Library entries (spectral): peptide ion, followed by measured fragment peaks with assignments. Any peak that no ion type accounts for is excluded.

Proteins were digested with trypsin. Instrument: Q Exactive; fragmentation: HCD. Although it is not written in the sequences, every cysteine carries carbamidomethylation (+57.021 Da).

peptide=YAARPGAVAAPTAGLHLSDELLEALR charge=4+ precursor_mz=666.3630
199.108,0.051 int. PT
207.113,0.117 a2
230.113,0.203 int. TAG
235.107,0.090 b2
327.166,0.054 int. PTAG
344.183,0.058 b7 2+
359.240,0.102 y3
393.716,0.300 b8 2+
429.235,0.303 b9 2+
440.254,0.049 int. PTAGL
462.249,0.056 b4
464.756,0.132 b10 2+
488.283,0.183 y4
577.311,0.106 int. PTAGLH
578.984,0.241 y16 3+
601.371,0.131 y5
648.353,0.146 y11 2+
659.370,0.051 y19 3+
687.357,0.387 b7
714.454,0.065 y6
733.398,0.187 y13 2+
758.428,0.092 a8
768.923,0.160 y14 2+
786.426,0.412 b8
810.116,0.128 y24 3+
810.449,0.244 y15-H2O 2+
819.448,0.235 y15 2+
829.469,0.089 a9
833.792,0.103 y25 3+
843.497,0.094 y7
857.461,0.486 b9
867.973,1.000 y16 2+
900.507,0.157 a10
903.495,0.146 y17 2+
928.502,0.454 b10
939.013,0.105 y18 2+
958.522,0.090 y8
974.995,0.074 b20 2+
1045.556,0.413 y9
1158.638,0.212 y10
1295.697,0.164 y11
P(correct): 99%